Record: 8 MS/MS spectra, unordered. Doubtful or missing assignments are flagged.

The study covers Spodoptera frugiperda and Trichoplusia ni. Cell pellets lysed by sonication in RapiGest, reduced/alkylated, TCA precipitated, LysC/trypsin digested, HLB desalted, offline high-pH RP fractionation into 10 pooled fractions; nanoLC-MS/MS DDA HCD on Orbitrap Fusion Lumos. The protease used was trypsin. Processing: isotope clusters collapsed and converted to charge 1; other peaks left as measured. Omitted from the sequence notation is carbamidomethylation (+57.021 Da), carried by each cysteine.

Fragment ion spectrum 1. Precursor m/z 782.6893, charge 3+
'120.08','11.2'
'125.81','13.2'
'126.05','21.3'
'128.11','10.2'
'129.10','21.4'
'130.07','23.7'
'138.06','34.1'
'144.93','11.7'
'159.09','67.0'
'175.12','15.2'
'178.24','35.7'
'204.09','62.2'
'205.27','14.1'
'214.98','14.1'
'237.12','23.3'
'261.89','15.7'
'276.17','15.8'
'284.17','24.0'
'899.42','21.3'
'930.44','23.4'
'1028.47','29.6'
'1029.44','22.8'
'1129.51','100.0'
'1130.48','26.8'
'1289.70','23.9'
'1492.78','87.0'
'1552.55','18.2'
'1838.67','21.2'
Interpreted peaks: 1129.51 is y9, 159.09 is Imm-W, 1028.47 is y8, 284.17 is y2, 930.44 is b8, 129.10 is y1-H2O, 899.42 is y7, 276.17 is b2, 120.08 is Imm-F
Sequence: FKDSHDSLTWTEEEDEIHK [high]
From protein: Pseudouridylate synthase 1 homolog (LOC113501703, A0A7E5WEX5)

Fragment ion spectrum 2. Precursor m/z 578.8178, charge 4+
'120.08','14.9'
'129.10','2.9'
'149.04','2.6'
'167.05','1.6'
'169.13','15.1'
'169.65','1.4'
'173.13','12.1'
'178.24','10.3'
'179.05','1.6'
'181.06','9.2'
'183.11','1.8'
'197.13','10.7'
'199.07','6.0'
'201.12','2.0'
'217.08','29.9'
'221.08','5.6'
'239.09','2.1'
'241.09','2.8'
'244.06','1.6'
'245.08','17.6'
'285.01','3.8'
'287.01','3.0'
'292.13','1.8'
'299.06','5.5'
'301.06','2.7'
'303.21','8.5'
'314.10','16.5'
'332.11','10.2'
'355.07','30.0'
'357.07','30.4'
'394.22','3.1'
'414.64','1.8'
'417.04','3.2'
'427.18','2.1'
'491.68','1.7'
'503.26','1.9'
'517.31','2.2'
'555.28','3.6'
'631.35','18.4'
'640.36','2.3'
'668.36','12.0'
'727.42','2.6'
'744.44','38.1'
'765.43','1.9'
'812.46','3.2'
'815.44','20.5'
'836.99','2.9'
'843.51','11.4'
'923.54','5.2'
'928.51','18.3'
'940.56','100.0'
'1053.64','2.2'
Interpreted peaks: 940.56 is y8, 744.44 is y6, 217.08 is a2, 631.35 is y5, 245.08 is b2, 314.10 is b3-H2O, 169.13 is int. PV-CO, 120.08 is Imm-F, 173.13 is int. SI-CO, 668.36 is int. PVKDDI, 843.51 is y7, 197.13 is int. PV, 332.11 is b3, 303.21 is y2, 923.54 is y8-NH3, 555.28 is int. PVKDD, 129.10 is y1-H2O, 517.31 is y4, 1053.64 is y9, 427.18 is b4-H2O, 201.12 is int. SI, 183.11 is int. SI-H2O
Sequence: DESIPVKDDIFLPVLNVDRK [high]
From protein: Exopolyphosphatase PRUNE1 (LOC113491632, A0A7E5V895)

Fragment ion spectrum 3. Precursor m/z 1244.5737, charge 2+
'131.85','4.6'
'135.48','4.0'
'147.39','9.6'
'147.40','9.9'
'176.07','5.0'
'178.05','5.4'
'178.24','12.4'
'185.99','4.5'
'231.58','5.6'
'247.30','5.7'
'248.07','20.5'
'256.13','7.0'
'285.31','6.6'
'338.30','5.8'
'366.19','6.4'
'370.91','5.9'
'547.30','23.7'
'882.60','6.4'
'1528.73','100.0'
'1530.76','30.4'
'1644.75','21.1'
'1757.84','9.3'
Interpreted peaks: 1528.73 is y13, 547.30 is y4, 248.07 is b2
Sequence: SCVEAGQLDPQEAELQADQPFR [low]

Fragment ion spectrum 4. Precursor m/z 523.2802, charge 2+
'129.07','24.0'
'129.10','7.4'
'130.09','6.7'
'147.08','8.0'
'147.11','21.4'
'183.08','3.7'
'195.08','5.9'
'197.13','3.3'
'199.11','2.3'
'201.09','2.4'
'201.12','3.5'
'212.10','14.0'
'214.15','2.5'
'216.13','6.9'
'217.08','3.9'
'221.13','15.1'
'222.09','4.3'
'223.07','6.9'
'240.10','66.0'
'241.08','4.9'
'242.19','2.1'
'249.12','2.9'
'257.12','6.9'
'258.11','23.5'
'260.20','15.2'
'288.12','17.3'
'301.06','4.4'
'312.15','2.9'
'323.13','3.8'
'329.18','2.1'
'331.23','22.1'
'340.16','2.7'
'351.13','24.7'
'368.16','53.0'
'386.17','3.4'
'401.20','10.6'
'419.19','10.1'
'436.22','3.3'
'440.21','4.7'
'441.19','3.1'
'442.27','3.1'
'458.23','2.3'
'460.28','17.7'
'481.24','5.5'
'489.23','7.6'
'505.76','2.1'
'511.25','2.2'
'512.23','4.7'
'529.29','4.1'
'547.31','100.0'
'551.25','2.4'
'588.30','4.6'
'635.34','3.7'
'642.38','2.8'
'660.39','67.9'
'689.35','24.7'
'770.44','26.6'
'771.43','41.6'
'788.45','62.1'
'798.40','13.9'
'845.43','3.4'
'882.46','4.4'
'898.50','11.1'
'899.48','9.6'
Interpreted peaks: 547.31 is y5, 660.39 is y6, 240.10 is b2-H2O, 788.45 is y7, 368.16 is b3-H2O, 771.43 is y7-NH3, 770.44 is y7-H2O, 258.11 is b2, 331.23 is y3, 147.11 is y1, 460.28 is y4, 288.12 is int. SEA, 260.20 is y2, 898.50 is y8-H2O, 401.20 is int. LSEA, 899.48 is y8-NH3, 129.10 is y1-H2O, 257.12 is int. QQ, 130.09 is y1-NH3, 481.24 is b4-H2O, 241.08 is b2-NH3, 217.08 is int. SE, 183.08 is int. EA-H2O, 201.12 is int. LS, 386.17 is b3, 442.27 is y4-H2O, 642.38 is y6-H2O, 201.09 is int. EA, 458.23 is int. QLSE, 329.18 is int. QLS, 242.19 is y2-H2O
Sequence: EQQLSEALK [very high]
From protein: BolA-like protein 3 (LOC113506588, A0A7E5WYF9)

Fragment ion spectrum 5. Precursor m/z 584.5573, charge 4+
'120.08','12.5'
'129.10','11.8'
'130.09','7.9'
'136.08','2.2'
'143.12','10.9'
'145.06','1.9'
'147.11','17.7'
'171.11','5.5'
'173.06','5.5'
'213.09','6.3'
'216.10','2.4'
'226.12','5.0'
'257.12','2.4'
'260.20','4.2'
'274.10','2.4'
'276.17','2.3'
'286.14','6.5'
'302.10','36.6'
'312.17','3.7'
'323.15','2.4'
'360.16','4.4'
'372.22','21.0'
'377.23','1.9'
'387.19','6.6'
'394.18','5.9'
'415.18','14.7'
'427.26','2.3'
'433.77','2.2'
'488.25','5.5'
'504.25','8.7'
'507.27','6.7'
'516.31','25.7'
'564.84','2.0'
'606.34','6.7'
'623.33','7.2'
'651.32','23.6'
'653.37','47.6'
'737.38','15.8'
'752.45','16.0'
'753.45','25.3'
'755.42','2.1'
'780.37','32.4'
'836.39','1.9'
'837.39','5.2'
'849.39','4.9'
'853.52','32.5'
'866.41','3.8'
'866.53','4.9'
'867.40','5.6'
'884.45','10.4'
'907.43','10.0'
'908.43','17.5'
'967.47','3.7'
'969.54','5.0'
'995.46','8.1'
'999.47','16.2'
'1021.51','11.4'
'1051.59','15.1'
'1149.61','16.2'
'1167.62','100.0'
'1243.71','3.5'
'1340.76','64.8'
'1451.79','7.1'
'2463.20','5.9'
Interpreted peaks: 1340.76 is y12, 853.52 is y8, 780.37 is b6, 651.32 is b5, 372.22 is y3, 147.11 is y1, 120.08 is Imm-F, 129.10 is y1-H2O, 504.25 is b4, 995.46 is b8, 130.09 is y1-NH3, 623.33 is a5, 1451.79 is y13-NH3, 867.40 is b7, 488.25 is int. PDFK, 849.39 is b7-H2O, 360.16 is int. PDF, 967.47 is a8, 1243.71 is y11, 427.26 is y8(2+), 564.84 is y10(2+)
Sequence: AREFFESQPDFKPGLTIPQK [very high]
From protein: ADP-ribosylation factor GTPase-activating protein 1-like (LOC113503799, A0A7E5WLY1)

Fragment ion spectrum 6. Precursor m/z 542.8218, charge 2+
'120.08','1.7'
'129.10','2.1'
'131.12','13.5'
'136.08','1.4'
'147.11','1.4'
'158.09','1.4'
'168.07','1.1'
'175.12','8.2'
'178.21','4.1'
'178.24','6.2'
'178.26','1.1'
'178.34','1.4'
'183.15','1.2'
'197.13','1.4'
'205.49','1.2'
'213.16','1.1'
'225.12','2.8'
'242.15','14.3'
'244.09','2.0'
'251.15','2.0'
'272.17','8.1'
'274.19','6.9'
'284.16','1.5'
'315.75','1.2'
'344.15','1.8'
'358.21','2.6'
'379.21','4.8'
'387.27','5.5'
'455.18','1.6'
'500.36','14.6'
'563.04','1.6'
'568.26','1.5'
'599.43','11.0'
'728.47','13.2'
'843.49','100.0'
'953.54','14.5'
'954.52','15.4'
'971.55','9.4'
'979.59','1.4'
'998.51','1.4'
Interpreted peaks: 843.49 is y7, 954.52 is y8-NH3, 500.36 is y4, 953.54 is y8-H2O, 242.15 is b2, 728.47 is y6, 599.43 is y5, 971.55 is y8, 175.12 is y1, 274.19 is y2, 387.27 is y3, 225.12 is b2-NH3, 244.09 is int. QD, 344.15 is int. DEV, 568.26 is b5-NH3, 158.09 is y1-NH3, 213.16 is int. VL
Sequence: LQDEVLIVR [very high]
From protein: Protein nessun dorma (LOC113493434, A0A7E5VFZ7)

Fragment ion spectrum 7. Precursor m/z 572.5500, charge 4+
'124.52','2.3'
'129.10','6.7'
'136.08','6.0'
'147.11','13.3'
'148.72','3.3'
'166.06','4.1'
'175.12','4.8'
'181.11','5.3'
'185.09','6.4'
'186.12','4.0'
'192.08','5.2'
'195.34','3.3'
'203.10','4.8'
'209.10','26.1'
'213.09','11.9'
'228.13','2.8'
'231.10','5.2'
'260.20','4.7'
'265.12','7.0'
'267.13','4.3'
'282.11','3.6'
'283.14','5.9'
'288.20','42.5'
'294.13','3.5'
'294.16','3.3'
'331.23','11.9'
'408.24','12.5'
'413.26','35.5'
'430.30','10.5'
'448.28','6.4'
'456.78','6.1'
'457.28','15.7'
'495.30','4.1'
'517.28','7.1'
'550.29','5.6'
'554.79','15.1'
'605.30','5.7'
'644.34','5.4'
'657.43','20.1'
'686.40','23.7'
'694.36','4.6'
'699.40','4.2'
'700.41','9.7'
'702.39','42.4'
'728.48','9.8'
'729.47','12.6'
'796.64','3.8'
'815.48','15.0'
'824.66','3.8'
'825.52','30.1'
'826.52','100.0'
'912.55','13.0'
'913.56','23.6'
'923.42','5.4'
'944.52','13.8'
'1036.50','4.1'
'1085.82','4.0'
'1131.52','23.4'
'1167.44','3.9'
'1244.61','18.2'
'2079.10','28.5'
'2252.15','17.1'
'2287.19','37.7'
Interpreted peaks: 288.20 is y2, 702.39 is y6, 2287.19 is parent, 2079.10 is y19, 209.10 is b2, 1131.52 is b11, 1244.61 is b12, 554.79 is y20(4+), 815.48 is y7, 944.52 is y8, 408.24 is y7(2+), 517.28 is y4, 181.11 is a2, 175.12 is y1
Sequence: AHGIGVHSQDEIVELGKNDLR [high]
From protein: Failed axon connections (LOC113495770, A0A7E5VQC0)

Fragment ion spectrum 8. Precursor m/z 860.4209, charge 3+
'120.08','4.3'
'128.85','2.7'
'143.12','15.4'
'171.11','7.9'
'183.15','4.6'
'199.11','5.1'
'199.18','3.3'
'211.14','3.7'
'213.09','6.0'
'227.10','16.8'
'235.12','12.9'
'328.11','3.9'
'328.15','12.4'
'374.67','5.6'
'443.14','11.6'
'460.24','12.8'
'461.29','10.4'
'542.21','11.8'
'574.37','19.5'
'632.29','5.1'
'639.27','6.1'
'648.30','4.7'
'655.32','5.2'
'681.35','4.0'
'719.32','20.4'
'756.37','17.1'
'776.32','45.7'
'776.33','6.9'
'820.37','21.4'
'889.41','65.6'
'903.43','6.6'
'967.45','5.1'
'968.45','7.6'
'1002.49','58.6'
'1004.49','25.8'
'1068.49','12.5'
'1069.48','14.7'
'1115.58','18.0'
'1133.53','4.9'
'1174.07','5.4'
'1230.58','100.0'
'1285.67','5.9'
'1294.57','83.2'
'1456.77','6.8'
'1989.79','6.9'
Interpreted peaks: 1230.58 is y10-CH4SO, 1294.57 is y10, 1004.49 is y8-CH4SO, 820.37 is y6, 719.32 is y5, 574.37 is int. PHLLL, 756.37 is y6-CH4SO, 143.12 is a2, 235.12 is y3(2+), 1068.49 is y8, 328.15 is int. PET, 542.21 is int. PDDDV, 443.14 is int. PDDD, 461.29 is int. PHLL, 171.11 is b2, 639.27 is y10-NH3(2+), 1285.67 is b12, 655.32 is y5-CH4SO, 967.45 is y7, 632.29 is y4, 1133.53 is y9-CH4SO, 120.08 is Imm-F
Sequence: VAPDDDVPHLLLPETFTSYM(+15.99)FR [high]
From protein: TD and POZ domain-containing protein 5-like (LOC113494595, A0A7E5VKI1)